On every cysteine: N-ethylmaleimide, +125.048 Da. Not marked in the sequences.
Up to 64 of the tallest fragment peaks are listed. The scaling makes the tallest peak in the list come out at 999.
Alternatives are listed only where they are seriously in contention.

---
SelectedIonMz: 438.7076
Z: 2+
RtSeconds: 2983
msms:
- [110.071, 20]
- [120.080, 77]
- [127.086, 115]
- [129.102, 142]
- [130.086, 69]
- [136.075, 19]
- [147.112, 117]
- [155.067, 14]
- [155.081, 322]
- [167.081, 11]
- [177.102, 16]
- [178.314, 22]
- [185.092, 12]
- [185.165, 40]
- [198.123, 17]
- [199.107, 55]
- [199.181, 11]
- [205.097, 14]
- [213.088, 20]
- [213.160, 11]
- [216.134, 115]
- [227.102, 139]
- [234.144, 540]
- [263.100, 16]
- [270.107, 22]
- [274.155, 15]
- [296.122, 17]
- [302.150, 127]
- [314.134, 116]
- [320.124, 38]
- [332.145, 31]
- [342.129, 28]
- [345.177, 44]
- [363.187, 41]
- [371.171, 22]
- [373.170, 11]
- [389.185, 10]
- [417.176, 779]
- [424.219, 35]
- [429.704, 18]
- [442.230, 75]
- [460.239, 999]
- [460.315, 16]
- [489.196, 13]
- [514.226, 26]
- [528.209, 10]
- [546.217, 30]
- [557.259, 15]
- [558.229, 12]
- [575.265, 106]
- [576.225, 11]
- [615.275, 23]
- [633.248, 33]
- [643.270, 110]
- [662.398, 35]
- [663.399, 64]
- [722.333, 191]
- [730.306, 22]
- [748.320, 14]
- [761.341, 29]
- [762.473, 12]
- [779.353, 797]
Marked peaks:
147.112  y1+ +K
234.144  y2+ +S
363.187  y3+ +E
460.239  y4+ +P
575.265  y5+ +D
722.333  y6+ +F
779.353  y7+ +G
155.081  b2+ +PG
302.150  b3+ +F
417.176  b4+ +D
514.226  b5+ +P
643.270  b6+ +E
730.306  b7+ +S
129.102  y1-H2O+
130.086  y1-NH3+
216.134  y2-H2O+
345.177  y3-H2O+
442.230  y4-H2O+
557.259  y5-H2O+
761.341  y7-H2O+
127.086  a2+
274.155  a3+
615.275  a6+
429.704  p-H2O++
177.102  internal GF-CO
185.092  internal DP-CO
199.107  internal PE-CO
205.097  internal GF
213.088  internal DP
227.102  internal PE
263.100  internal FD
296.122  internal PES-H2O
314.134  internal PES
320.124  internal GFD
342.129  internal DPE
489.196  internal FDPE
120.080  Imm-F
Possible identities:
  PGFDPESK (0.99)
Mods: none
Molecular formula: C39H57N9O14
Theoretical neutral mass: 875.4025 Da
Precursor mass error: -2.1 ppm
Share of listed intensity explained: 91%
Bond coverage: 7 of 7
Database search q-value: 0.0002
Observed mass: 875.401 Da
Termini: one end was not made by the enzyme
Order not fixed by the main ion series: none

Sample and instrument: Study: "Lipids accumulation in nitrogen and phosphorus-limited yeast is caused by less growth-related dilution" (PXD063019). Organisms in this study: Yarrowia lipolytica and Rhodotorula toruloides. Experimental condition: strain: IFO0880; material: cells; method: label-free data-dependent acquisition, Orbitrap Fusion Lumos. Digested with trypsin. Peptides were fragmented with HCD.